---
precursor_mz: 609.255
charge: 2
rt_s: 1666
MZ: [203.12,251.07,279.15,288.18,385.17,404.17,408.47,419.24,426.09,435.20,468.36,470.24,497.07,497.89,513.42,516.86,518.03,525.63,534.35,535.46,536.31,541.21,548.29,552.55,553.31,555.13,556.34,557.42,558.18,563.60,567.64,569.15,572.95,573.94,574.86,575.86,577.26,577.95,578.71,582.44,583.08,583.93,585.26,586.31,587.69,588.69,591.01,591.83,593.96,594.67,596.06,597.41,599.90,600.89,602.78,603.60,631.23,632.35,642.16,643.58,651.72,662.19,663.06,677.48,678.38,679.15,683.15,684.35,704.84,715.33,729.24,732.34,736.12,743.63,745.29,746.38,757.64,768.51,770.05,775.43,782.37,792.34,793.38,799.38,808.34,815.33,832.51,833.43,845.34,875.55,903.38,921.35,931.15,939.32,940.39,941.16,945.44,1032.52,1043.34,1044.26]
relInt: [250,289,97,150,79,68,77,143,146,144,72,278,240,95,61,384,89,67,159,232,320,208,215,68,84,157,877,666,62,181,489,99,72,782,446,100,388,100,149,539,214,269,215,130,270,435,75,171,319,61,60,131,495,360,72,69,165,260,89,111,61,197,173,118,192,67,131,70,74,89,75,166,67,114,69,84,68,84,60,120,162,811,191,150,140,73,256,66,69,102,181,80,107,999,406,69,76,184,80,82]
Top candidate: FMM(+15.99)DEEMLR 0.99
Modified residues: oxidation on M3; Theoretical neutral mass: 1216.4927 Da; Cleavages seen: 7 of 8; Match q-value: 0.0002; Order not shown by the fragments: F1-M2
Assignments:
251.07  a2
279.15  b2
288.18  y2
419.24  y3
426.09  b3
470.24  y7++
541.21  b4
548.29  y4
599.90  precursor-H2O++
677.48  y5
792.34  y6
793.38  y6 M+1
799.38  b6
921.35  y7-H2O
939.32  y7
940.39  y7 M+1
1043.34  b8

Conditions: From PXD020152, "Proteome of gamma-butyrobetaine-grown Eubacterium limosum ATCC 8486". The sample was taken from Eubacterium limosum. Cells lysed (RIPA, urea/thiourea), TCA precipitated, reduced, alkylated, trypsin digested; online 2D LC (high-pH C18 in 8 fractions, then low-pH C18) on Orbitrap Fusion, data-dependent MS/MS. Conditions of this sample: strain: ATCC 8486; genome: CP019962.1; material: cells; treatment: gamma-butyrobetaine as growth substrate; dose: 50 mM; medium: defined anaerobic low salt medium. Proteolysis was carried out with trypsin. Instrument for these spectra: Orbitrap Fusion. MS2 resolution: low (0.5 m/z tolerance).